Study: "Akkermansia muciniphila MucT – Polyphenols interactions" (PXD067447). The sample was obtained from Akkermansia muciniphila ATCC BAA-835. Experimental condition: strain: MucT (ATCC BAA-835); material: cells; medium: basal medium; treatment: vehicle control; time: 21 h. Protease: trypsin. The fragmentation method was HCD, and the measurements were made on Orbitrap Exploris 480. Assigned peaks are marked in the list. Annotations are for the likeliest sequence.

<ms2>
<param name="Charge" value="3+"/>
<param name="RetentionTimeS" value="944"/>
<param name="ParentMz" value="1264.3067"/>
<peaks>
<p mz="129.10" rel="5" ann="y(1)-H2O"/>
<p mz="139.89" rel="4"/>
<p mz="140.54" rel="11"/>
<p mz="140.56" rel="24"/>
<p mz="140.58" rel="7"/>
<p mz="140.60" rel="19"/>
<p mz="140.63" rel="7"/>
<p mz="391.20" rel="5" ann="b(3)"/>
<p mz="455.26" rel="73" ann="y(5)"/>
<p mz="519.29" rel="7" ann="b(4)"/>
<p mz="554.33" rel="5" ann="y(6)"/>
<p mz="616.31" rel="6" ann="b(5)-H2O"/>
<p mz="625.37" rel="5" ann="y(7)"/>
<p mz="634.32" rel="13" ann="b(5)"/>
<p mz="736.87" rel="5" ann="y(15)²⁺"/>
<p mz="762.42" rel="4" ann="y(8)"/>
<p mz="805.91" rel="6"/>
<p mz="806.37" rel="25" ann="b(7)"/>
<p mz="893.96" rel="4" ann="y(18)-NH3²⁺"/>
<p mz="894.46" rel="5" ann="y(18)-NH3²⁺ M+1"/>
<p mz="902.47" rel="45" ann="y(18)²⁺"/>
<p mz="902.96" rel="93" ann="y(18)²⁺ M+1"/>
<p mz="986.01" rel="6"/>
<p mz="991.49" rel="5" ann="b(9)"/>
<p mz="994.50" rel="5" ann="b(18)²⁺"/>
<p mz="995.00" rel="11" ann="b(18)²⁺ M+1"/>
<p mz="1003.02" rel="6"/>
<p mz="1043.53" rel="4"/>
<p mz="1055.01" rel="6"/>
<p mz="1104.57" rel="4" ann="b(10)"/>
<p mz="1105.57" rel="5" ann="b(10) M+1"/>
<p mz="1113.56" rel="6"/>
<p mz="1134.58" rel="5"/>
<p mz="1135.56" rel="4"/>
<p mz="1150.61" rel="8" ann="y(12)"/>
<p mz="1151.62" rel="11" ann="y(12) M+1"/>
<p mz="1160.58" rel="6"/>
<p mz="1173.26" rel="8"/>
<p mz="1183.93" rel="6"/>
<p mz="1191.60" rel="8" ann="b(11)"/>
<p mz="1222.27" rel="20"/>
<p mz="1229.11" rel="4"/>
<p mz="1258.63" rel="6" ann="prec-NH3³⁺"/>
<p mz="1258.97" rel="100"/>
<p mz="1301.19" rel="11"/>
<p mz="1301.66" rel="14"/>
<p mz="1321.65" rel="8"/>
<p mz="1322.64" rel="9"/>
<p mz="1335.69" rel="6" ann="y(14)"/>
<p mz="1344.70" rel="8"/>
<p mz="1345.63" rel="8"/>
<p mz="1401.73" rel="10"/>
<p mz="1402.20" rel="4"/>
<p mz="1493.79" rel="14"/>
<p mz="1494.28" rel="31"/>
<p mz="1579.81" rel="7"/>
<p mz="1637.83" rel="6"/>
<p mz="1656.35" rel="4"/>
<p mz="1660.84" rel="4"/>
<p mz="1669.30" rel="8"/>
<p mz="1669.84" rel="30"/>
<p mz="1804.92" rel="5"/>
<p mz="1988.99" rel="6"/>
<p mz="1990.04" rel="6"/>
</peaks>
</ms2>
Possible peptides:
#1 KFDKDGDGKLSPEELQSIPPHHGQPGPHHAVPGGPK (confidence 90%)
Mods: none | Chemical formula: C168H256N50O51 | Precursor mass error: +0.2 ppm | Intensity explained: 45% | Backbone bonds with an ion: 15 of 35 | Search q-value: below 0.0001 | Protein: EF-hand domain-containing protein (CXT95_04280, A0AAX0WLT7) | Position in protein: 209-244 | Protein's organism: Akkermansia muciniphila | Neutral mass: 3789.898 Da